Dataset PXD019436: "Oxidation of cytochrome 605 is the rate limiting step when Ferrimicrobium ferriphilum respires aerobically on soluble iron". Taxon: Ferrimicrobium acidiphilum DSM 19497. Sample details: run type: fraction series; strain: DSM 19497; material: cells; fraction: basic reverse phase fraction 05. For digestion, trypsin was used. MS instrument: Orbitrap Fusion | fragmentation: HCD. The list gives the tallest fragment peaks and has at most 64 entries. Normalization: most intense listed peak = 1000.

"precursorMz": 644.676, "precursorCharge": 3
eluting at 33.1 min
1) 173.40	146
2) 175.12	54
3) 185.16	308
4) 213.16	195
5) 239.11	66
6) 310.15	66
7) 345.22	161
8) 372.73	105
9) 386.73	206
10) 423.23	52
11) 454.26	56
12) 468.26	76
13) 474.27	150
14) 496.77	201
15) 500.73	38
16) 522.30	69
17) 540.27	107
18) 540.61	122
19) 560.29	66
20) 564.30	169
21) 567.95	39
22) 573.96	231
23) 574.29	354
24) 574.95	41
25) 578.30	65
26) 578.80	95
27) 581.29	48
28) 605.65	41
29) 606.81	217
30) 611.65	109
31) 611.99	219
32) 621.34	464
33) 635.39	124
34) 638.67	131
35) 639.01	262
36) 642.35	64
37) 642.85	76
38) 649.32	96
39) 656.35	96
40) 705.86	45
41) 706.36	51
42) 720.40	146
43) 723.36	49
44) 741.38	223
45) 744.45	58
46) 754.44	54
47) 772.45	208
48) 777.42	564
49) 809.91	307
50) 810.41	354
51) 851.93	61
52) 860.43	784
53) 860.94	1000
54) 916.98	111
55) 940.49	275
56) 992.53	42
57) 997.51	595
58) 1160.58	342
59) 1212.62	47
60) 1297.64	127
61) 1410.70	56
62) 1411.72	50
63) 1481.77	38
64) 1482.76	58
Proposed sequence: VLTHALHYGYGVFEGIR
Assignment confidence: secure, 99%
Lower-ranked matches: none
PTMs: none
Formula: C91H134N24O23
Matched intensity: 89%
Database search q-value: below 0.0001
Protein match: Branched-chain-amino-acid aminotransferase (ilvE2, A0A0D8FYL4)
Residues: 25-41
Organism: Ferrimicrobium acidiphilum
Precursor neutral mass: 1931.006 Da
Specificity: one end was not made by the enzyme
Residues whose order the peaks leave open: G15-I16
Marked peaks: 175.12 y1 | 185.16 a2 | 213.16 b2 | 239.11 internal-TH | 310.15 internal-THA | 345.22 y3 | 386.73 b7 2+ | 423.23 internal-LTHA | 468.26 b8 2+ | 474.27 y4 | 496.77 b9 2+ | 522.30 b5 | 540.27 y14 3+ | 540.61 y14 3+ isotope | 573.96 y15 3+ | 574.29 y15 3+ isotope | 578.30 b10 2+ | 606.81 b11 2+ | 611.65 y16 3+ | 611.99 y16 3+ isotope | 621.34 y5 | 635.39 b6 | 638.67 precursor-H2O 3+ | 639.01 precursor-NH3 3+ | 649.32 y11 2+ | 656.35 b12 2+ | 705.86 y12 2+ | 706.36 y12 2+ isotope | 720.40 y6 | 741.38 y13 2+ | 744.45 a7 | 754.44 b7-H2O | 772.45 b7 | 777.42 y7 | 809.91 y14 2+ | 810.41 y14 2+ isotope | 860.43 y15 2+ | 860.94 y15 2+ isotope | 916.98 y16 2+ | 940.49 y8 | 992.53 b9 | 997.51 y9 | 1160.58 y10 | 1212.62 b11 | 1297.64 y11 | 1410.70 y12 | 1481.77 y13